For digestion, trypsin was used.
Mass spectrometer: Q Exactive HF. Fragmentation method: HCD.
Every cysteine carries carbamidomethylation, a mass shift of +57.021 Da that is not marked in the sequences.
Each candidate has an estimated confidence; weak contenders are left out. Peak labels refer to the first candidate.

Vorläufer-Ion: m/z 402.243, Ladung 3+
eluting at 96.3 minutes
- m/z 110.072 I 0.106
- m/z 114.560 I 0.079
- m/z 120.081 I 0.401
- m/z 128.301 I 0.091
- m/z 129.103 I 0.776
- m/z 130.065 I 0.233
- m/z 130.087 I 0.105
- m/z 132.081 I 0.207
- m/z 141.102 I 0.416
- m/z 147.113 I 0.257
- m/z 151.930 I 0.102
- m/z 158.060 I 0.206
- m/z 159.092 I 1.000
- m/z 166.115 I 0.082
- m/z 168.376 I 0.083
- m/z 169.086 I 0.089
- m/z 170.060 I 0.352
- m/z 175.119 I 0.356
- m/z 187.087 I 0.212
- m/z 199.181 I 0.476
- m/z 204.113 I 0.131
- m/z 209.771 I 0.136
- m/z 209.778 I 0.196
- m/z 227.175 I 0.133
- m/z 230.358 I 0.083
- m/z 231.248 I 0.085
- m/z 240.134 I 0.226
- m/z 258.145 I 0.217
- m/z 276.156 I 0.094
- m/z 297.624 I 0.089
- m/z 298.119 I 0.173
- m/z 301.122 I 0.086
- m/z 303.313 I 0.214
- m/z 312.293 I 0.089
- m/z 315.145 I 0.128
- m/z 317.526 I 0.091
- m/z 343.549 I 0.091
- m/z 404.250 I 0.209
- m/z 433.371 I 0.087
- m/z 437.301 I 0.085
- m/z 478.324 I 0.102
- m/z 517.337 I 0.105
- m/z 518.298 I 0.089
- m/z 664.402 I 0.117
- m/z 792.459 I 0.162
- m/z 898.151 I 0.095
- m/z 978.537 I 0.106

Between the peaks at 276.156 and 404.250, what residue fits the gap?
The step is 128.094; lysine (K) has residue mass 128.095 and matches it.

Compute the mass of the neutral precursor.
Neutral mass: 1203.707 Da; formula: (m/z − 1.00728) × 3.

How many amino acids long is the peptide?
Residue count: 9.

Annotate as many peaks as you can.
- 120.081: imm(F)
- 129.103: y1-H2O
- 130.087: y1-NH3
- 147.113: y1
- 159.092: imm(W)
- 199.181: a2
- 227.175: b2
- 258.145: y2-H2O
- 276.156: y2
- 404.250: y3
- 517.337: y4
- 518.298: int(FIKE)
- 664.402: y5
- 792.459: y6
- 978.537: y7

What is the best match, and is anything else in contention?
IIWQFIKEK [99%]

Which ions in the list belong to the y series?
y1, y2, y3, y4, y5, y6 and y7.

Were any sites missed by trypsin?
The sequence shows 1: after K7.